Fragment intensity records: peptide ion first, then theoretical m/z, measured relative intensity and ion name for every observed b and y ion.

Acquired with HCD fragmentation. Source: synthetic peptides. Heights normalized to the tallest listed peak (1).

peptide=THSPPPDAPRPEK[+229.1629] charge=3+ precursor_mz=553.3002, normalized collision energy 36
peak 239.114 I=0.86 b2
peak 326.146 I=0.22 b3
peak 376.276 I=0.05 y1
peak 428.266 I=0.04 y5++
peak 463.785 I=0.52 y6++
peak 521.298 I=0.04 y7++
peak 569.825 I=0.16 y8++
peak 602.371 I=0.06 y3
peak 618.351 I=0.49 y9++
peak 666.877 I=1.00 y10++
peak 710.393 I=0.70 y11++
peak 855.525 I=0.03 y5
peak 926.562 I=0.05 y6
peak 1041.589 I=0.02 y7
peak 1138.642 I=0.12 y8
peak 1235.695 I=0.10 y9

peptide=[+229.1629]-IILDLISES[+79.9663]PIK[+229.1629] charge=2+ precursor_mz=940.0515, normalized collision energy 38
peak 343.254 I=0.66 b1
peak 376.276 I=0.81 y1
peak 456.338 I=0.54 b2
peak 489.360 I=0.09 y2
peak 569.422 I=0.24 b3
peak 586.413 I=0.78 y3
peak 684.449 I=1.00 b4
peak 797.533 I=0.49 b5
peak 910.617 I=0.38 b6
peak 997.649 I=0.08 b7
peak 1126.692 I=0.05 b8

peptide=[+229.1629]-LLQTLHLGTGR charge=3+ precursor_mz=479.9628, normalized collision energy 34
peak 175.119 I=0.07 y1
peak 232.140 I=0.02 y2
peak 252.150 I=0.02 y5++
peak 320.680 I=0.62 y6++
peak 333.188 I=0.05 y3
peak 377.222 I=0.05 y7++
peak 390.210 I=0.89 y4
peak 427.746 I=0.01 y8++
peak 456.338 I=0.27 b2
peak 468.297 I=0.35 b6++
peak 503.294 I=1.00 y5
peak 524.839 I=0.06 b7++
peak 548.317 I=0.02 y10++
peak 553.350 I=0.03 b8++
peak 584.397 I=0.38 b3
peak 632.385 I=0.01 b10++
peak 640.353 I=0.62 y6
peak 685.445 I=0.65 b4
peak 753.437 I=0.09 y7
peak 798.529 I=0.54 b5
peak 854.484 I=0.06 y8
peak 982.543 I=0.02 y9

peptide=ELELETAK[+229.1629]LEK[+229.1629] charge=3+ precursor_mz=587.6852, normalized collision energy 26
peak 243.134 I=0.24 b2
peak 372.177 I=0.20 b3
peak 376.276 I=0.26 y1
peak 485.261 I=0.09 b4
peak 488.334 I=0.42 y4++
peak 505.318 I=0.37 y2
peak 523.852 I=0.44 y5++
peak 572.327 I=0.14 b8++
peak 574.376 I=1.00 y6++
peak 614.303 I=0.05 b5
peak 618.402 I=0.41 y3
peak 628.869 I=0.04 b9++
peak 638.897 I=0.88 y7++
peak 695.440 I=0.67 y8++
peak 759.961 I=0.57 y9++

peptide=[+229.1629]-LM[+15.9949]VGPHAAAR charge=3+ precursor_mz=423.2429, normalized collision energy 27
peak 175.119 I=0.15 y1
peak 246.156 I=0.08 y2
peak 263.148 I=0.18 y5++
peak 311.675 I=0.34 y6++
peak 317.193 I=0.29 y3
peak 340.185 I=0.15 y7++
peak 343.254 I=0.14 b1
peak 388.230 I=1.00 y4
peak 389.720 I=0.05 y8++
peak 440.749 I=0.19 b6++
peak 463.237 I=0.06 y9++
peak 476.268 I=0.07 b7++
peak 490.290 I=0.38 b2
peak 511.786 I=0.07 b8++
peak 525.289 I=0.48 y5
peak 547.305 I=0.05 b9++
peak 589.358 I=0.07 b3
peak 622.342 I=0.28 y6
peak 646.380 I=0.33 b4
peak 679.363 I=0.15 y7
peak 743.432 I=0.01 b5
peak 778.432 I=0.04 y8

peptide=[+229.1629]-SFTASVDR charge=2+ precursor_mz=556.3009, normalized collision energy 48
peak 175.119 I=1.00 y1
peak 290.146 I=0.06 y2
peak 317.202 I=0.21 b1
peak 464.271 I=0.14 b2
peak 476.246 I=0.03 y4
peak 565.318 I=0.18 b3
peak 636.355 I=0.14 b4
peak 648.331 I=0.03 y6
peak 723.387 I=0.09 b5
peak 795.400 I=0.02 y7

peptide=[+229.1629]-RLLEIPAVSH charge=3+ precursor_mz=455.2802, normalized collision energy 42
peak 156.077 I=1.00 y1
peak 193.639 I=0.07 b1++
peak 243.109 I=0.28 y2
peak 250.181 I=0.03 b2++
peak 255.637 I=0.02 y5++
peak 306.723 I=0.06 b3++
peak 342.177 I=0.03 y3
peak 371.245 I=0.76 b4++
peak 386.271 I=0.06 b1
peak 413.214 I=0.02 y4
peak 427.787 I=0.27 b5++
peak 476.313 I=0.46 b6++
peak 499.355 I=0.02 b2
peak 510.267 I=0.02 y5
peak 511.832 I=0.19 b7++
peak 612.439 I=0.03 b3
peak 741.482 I=0.26 b4
peak 854.566 I=0.10 b5
peak 951.619 I=0.01 b6
peak 1022.656 I=0.05 b7

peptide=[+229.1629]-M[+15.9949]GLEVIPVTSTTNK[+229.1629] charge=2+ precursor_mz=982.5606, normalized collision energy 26
peak 376.276 I=0.14 y1
peak 377.206 I=0.15 b1
peak 434.227 I=0.04 b2
peak 490.319 I=0.10 y2
peak 538.811 I=0.02 y8++
peak 547.311 I=0.14 b3
peak 591.366 I=0.08 y3
peak 676.354 I=0.21 b4
peak 692.414 I=0.06 y4
peak 775.422 I=0.32 b5
peak 779.446 I=0.11 y5
peak 880.494 I=0.14 y6
peak 888.506 I=0.75 b6
peak 979.562 I=0.02 y7
peak 1076.615 I=1.00 y8
peak 1084.627 I=0.04 b8
peak 1185.675 I=0.02 b9
peak 1189.699 I=0.17 y9
peak 1288.767 I=0.09 y10
peak 1417.810 I=0.06 y11
peak 1587.916 I=0.04 y13

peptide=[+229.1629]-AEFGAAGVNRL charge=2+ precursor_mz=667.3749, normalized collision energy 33
peak 132.102 I=0.02 y1
peak 288.203 I=0.09 y2
peak 301.207 I=0.70 b1
peak 402.246 I=0.29 y3
peak 430.250 I=1.00 b2
peak 501.314 I=0.03 y4
peak 558.336 I=0.17 y5
peak 577.318 I=0.31 b3
peak 601.828 I=1.00 b10++
peak 629.373 I=0.21 y6
peak 634.340 I=0.23 b4
peak 700.410 I=0.09 y7
peak 705.377 I=0.47 b5
peak 757.432 I=0.34 y8
peak 776.414 I=0.38 b6
peak 833.435 I=0.49 b7
peak 904.500 I=0.45 y9
peak 932.504 I=0.30 b8
peak 1033.542 I=0.30 y10
peak 1046.547 I=0.12 b9

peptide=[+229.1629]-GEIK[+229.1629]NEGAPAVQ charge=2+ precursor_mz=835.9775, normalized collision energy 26
peak 147.076 I=0.01 y1
peak 246.145 I=0.03 y2
peak 414.235 I=0.17 y4
peak 416.234 I=0.03 b2
peak 529.318 I=0.02 b3
peak 565.335 I=0.13 b6++
peak 593.845 I=0.05 b7++
peak 629.364 I=0.48 b8++
peak 677.890 I=0.07 b9++
peak 713.409 I=0.63 b10++
peak 762.943 I=1.00 b11++
peak 886.576 I=0.02 b4
peak 1000.619 I=0.01 b5
peak 1129.662 I=0.03 b6
peak 1142.637 I=0.02 y9
peak 1186.683 I=0.04 b7
peak 1255.721 I=0.02 y10
peak 1257.720 I=0.26 b8
peak 1425.810 I=0.02 b10
peak 1524.879 I=0.01 b11

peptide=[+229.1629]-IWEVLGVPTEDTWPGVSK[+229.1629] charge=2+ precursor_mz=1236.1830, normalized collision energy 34
peak 343.254 I=0.31 b1
peak 376.276 I=0.14 y1
peak 463.308 I=0.25 y2
peak 529.334 I=0.13 b2
peak 562.376 I=0.04 y3
peak 619.398 I=0.03 y4
peak 658.376 I=0.43 b3
peak 716.450 I=1.00 y5
peak 723.377 I=0.01 y11++
peak 757.445 I=0.42 b4
peak 870.529 I=0.33 b5
peak 902.530 I=0.10 y6
peak 927.550 I=0.54 b6
peak 1003.577 I=0.16 y7
peak 1026.619 I=0.63 b7
peak 1118.604 I=0.04 y8
peak 1247.647 I=0.01 y9
peak 1445.747 I=0.29 y11
peak 1468.788 I=0.02 b11
peak 1544.816 I=0.01 y12
peak 1601.837 I=0.04 y13
peak 1714.921 I=0.01 y14